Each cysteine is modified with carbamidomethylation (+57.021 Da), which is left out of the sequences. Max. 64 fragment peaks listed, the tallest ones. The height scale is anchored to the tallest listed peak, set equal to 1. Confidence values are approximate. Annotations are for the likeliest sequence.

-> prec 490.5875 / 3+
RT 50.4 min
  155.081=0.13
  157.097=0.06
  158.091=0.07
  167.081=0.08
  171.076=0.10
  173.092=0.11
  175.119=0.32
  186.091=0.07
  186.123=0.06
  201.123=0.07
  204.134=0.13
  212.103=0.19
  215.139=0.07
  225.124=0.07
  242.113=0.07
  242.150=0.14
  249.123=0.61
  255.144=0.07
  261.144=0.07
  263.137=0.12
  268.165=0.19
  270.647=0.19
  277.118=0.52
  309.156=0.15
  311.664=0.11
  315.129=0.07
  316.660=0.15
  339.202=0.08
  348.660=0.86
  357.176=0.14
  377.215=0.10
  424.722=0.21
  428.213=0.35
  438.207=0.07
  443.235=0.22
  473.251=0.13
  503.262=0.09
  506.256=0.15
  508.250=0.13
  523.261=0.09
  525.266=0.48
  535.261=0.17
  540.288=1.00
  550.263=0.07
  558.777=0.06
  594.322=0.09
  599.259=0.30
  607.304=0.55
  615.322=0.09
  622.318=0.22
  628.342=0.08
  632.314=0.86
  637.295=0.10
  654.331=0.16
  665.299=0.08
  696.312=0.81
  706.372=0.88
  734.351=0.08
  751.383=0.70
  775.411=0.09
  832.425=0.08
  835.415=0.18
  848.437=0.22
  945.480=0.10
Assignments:
y1 +R	175.119
y5	443.235
y6 +P	540.288
y6(2+)	270.647
y7 +N	654.331
y8 +P	751.383
y9 +P	848.437
y9(2+)	424.722
y10 +P	945.480
y10(2+)	473.251
b2 +LQ	242.150
b3 +D	357.176
b4 +A	428.213
b5 +P	525.266
b6 +P	622.318
y1-17	158.091
y2-17	255.144
y6-17	523.261
y8-17	734.351
b2-17	225.124
a6	594.322
int. PGG	212.103
int. PPN	309.156
int. QDA	315.129
int. PPPPN	503.262
Best match: LQDAPPPPNPGGGPR
How sure: high
Competing matches: -
Modifications: none
Chemical formula: C64H100N20O20
Explained intensity: 39%
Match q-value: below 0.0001
Protein's organism: Ruegeria pomeroyi
Precursor neutral mass: 1468.741 Da

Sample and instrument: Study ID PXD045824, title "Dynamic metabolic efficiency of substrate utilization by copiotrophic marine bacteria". The study covers Alteromonas macleodii and Ruegeria pomeroyi DSS-3. Sample details: strain: DSS-3; material: cells; medium: acetate. Peptides were generated by digestion with trypsin. Source instrument: Orbitrap Fusion.